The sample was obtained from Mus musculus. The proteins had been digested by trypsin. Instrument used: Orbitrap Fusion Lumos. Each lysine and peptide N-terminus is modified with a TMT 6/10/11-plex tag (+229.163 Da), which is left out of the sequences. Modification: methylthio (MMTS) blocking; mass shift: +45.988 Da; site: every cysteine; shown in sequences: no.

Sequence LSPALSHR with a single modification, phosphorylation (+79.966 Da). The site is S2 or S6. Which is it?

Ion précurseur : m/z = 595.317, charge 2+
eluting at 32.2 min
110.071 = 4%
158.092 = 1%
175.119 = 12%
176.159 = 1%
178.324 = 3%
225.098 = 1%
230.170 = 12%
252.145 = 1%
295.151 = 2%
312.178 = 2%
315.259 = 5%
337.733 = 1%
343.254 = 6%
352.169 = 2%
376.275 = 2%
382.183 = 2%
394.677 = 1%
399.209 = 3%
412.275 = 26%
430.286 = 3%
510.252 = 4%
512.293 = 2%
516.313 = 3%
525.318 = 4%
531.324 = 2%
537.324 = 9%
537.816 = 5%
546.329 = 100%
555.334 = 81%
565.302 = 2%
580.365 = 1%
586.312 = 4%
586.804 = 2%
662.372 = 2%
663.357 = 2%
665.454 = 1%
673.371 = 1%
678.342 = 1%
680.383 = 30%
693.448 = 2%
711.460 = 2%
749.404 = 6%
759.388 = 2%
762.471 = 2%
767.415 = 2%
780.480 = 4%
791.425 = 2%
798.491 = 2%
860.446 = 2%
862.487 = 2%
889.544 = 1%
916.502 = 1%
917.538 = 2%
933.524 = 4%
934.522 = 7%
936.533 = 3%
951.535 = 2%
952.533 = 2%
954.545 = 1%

LS(+79.97)PALSHR, with S2 as the site. Placement on S2 fits y3 at 399.209, b2 at 510.252 and y6 at 680.383; placement on S6 does not.

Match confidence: 0.99
Fragment assignments:
110.071 immonium H
158.092 y1-17
175.119 y1
225.098 internal SH
230.170 cleaved tag
295.151 y2-17
312.178 y2
315.259 a1
343.254 b1
382.183 y3-17
399.209 y3
412.275 b2-98
510.252 b2
512.293 y4
546.329 prec-98^2
580.365 b4-98
586.312 prec-18^2
586.804 prec-17^2
662.372 y6-18
663.357 y6-17
678.342 b4
680.383 y6
693.448 b5-98
749.404 y7-98
780.480 b6-98
791.425 b5
860.446 b6-18
917.538 b7-98